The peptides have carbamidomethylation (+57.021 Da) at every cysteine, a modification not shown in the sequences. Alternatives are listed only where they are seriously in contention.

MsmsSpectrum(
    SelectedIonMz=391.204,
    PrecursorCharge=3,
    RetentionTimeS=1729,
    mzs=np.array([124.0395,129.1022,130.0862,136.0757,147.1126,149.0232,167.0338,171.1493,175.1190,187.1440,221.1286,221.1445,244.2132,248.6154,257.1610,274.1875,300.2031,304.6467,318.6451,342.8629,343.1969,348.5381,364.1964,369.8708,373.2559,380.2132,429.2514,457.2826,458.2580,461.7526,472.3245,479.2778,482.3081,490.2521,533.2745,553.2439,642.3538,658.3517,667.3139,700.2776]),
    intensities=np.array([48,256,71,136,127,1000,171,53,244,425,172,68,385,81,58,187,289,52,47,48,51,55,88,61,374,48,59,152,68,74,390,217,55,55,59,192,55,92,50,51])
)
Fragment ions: 175.1190: y1 +R, 274.1875: y2 +V, 373.2559: y3 +V, 472.3245: y4 +V, 248.6154: b4^2, 553.2439: b5 +G, 700.2776: b6 +M(+15.99), 257.1610: y2-17, 369.8708: parent-64^3, 136.0757: immonium Y
Leading candidate: KYGM(+15.99)GM(+15.99)VVVR (firm)
Elemental formula: C50H86N14O14S2
Source protein: Malate dehydrogenase, putative (EHI_165350, C4M213)
Precursor neutral mass: 1170.590 Da

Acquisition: The sample was obtained from Entamoeba histolytica HM-1:IMSS. The sample: strain: HM-1:IMSS; material: trophozoites; genotype: empty vector (pEhEx-HA mock); treatment: DSP crosslinking; medium: BIS medium; extract: anti-HA co-immunoprecipitation eluate. Digestion: trypsin. Source instrument: Orbitrap Fusion Lumos.